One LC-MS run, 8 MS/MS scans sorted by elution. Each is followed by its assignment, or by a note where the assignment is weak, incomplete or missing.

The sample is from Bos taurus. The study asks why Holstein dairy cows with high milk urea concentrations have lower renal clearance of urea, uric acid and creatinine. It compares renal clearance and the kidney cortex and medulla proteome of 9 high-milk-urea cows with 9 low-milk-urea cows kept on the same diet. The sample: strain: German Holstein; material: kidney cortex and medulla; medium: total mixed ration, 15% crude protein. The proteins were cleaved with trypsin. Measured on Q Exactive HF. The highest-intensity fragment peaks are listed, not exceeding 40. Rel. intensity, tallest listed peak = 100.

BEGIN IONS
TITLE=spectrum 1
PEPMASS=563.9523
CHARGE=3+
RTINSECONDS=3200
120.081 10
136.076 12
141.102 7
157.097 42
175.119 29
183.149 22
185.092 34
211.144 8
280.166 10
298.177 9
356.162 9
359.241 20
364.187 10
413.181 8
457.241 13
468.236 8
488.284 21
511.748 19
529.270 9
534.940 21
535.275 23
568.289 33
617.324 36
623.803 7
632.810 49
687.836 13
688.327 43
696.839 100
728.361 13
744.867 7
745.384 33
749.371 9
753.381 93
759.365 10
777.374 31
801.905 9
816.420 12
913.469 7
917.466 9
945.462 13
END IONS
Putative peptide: unidentified

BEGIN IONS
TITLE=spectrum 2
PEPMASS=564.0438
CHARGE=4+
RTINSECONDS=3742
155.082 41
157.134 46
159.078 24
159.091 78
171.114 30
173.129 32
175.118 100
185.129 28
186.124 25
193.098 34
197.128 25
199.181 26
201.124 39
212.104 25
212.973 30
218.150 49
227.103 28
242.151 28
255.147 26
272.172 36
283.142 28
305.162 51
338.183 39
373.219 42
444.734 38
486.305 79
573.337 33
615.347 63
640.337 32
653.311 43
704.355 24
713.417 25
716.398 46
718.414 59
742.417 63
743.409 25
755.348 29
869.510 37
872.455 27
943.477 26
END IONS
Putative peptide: VTHLFDVHSLEQQTEITPR via the M+3 peak - likely or VTHLFDVHSLEQ(deam)QTEITPR via the M+2 peak - unlikely
Peak annotations for the first candidate: y1 at 175.118, y2 at 272.172, y3 at 373.219, y4 at 486.305, y5 at 615.347, y6 at 716.398, b2 at 201.124, b3 at 338.183, y2-NH3 at 255.147, a2 at 173.129

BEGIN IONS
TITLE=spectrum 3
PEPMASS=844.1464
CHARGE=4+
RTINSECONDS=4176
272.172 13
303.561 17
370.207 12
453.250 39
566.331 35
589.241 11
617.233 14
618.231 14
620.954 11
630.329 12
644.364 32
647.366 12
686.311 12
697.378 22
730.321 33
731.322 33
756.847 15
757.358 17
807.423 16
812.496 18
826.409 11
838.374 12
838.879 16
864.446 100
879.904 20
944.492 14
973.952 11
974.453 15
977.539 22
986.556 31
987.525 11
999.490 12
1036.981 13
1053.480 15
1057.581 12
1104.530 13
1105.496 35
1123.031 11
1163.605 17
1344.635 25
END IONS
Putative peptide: EREEQMLAHGYPAYTTSC(pam)AWLGYPDATLK via the M+1 peak - probable
Peak annotations: y6 at 644.364, y7 at 807.423, y8 at 864.446, y9 at 977.539, y10 at 1163.605, b13(2+) at 756.847, b14(2+) at 838.374, b19(2+) at 1105.496, b15-H2O(2+) at 879.904, b17-H2O(2+) at 973.952, b14(2+)+i at 838.879, b17-H2O(2+)+i at 974.453

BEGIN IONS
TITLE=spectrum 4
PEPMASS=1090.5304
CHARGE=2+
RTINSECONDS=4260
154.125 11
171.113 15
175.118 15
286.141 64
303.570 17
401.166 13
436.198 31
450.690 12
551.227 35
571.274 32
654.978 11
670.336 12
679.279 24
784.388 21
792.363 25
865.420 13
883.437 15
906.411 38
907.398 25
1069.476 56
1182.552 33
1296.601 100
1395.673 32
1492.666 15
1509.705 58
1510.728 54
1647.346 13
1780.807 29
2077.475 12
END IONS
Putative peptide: VADLGDVNVNLYNLQDSC(pam)R via the M+1 peak - confident
Peak annotations: y1 at 175.118, y3 at 436.198, y4 at 551.227, y5 at 679.279, y6 at 792.363, y7 at 906.411, y8 at 1069.476, y9 at 1182.552, y10 at 1296.601, y11 at 1395.673, y12 at 1509.705, y15 at 1780.807, b2 at 171.113, b3 at 286.141, b6 at 571.274, b7 at 670.336, b8 at 784.388, b9 at 883.437, y12-NH3 at 1492.666, internal DLGD at 401.166

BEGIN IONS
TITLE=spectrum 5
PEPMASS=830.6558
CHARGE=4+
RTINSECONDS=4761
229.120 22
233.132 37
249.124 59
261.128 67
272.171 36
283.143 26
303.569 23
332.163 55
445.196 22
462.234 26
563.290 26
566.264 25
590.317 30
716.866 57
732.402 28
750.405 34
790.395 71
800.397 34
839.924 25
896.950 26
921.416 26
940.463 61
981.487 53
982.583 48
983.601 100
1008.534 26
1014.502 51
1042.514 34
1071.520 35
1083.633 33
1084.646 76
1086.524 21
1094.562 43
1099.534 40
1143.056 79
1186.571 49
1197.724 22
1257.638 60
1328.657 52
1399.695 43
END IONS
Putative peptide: VTDEVVDYISGGGFSNVFPRPSYQEEAVTR via the M+1 peak - probable
Peak annotations: y12(2+) at 716.866, y13(2+) at 790.395, y14(2+) at 839.924, y15(2+) at 896.950, y16(2+) at 940.463, y18(2+) at 1042.514, y20(2+) at 1099.534, y21(2+) at 1143.056, b4 at 445.196, b8 at 921.416

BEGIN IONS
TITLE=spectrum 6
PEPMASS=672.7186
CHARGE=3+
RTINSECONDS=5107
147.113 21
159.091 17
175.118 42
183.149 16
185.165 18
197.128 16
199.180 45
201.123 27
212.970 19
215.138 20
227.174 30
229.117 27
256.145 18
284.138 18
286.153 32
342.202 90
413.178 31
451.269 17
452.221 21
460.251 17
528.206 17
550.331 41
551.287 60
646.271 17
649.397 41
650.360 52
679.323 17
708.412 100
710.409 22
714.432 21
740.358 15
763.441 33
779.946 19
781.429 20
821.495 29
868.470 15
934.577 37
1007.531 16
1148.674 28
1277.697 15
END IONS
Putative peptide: LLDLPWEDVLLPHVLSR via the M+1 peak - confident
Peak annotations: y1 at 175.118, y6 at 708.412, y7 at 821.495, y8 at 934.577, y10 at 1148.674, b2 at 227.174, b3 at 342.202, a2 at 199.180, internal PWE at 413.178, internal PWED at 528.206, internal PWEDVL at 740.358, immonium W at 159.091

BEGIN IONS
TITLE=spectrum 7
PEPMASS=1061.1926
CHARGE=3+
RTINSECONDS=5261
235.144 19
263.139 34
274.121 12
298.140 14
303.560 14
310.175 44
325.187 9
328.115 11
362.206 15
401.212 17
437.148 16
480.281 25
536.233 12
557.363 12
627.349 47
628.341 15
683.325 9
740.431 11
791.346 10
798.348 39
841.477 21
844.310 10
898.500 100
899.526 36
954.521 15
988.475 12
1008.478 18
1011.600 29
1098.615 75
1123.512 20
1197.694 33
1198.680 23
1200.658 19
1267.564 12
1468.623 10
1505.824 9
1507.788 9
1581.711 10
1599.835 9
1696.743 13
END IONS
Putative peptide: YVVC(pam)FDPLDGSSNIDC(pam)LVSIGTIFGIYK via the M+1 peak - confident
Peak annotations: y2 at 310.175, y4 at 480.281, y5 at 627.349, y6 at 740.431, y7 at 841.477, y8 at 898.500, y10 at 1098.615, y11 at 1197.694, y14 at 1599.835, b2 at 263.139, b3 at 362.206, b5 at 683.325, b6 at 798.348, b8 at 1008.478, b9 at 1123.512, b11 at 1267.564, b13 at 1468.623, b14 at 1581.711, b15 at 1696.743, a2 at 235.144, internal VC(pam) at 274.121, internal C(pam)FD at 437.148

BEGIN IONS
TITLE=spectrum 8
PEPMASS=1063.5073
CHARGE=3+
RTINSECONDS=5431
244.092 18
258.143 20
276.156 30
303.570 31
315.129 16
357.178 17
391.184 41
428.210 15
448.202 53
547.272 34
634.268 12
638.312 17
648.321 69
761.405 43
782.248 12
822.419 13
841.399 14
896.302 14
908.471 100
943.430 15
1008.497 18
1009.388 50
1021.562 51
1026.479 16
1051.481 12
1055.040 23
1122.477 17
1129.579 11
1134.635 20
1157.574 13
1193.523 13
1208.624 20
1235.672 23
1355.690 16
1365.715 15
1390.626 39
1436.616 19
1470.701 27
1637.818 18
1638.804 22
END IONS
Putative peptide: DGDSEFMNIIANEIGSEETLLFLTVGDEK via the M+2 peak - confident
Peak annotations: y2 at 276.156, y3 at 391.184, y4 at 448.202, y5 at 547.272, y6 at 648.321, y7 at 761.405, y8 at 908.471, y9 at 1021.562, y10 at 1134.635, y11 at 1235.672, y15 at 1637.818, b8 at 896.302, b9 at 1009.388, b10 at 1122.477, b11 at 1193.523, b13 at 1436.616, y2-H2O at 258.143, internal NE at 244.092, internal ANE at 315.129, internal NEI at 357.178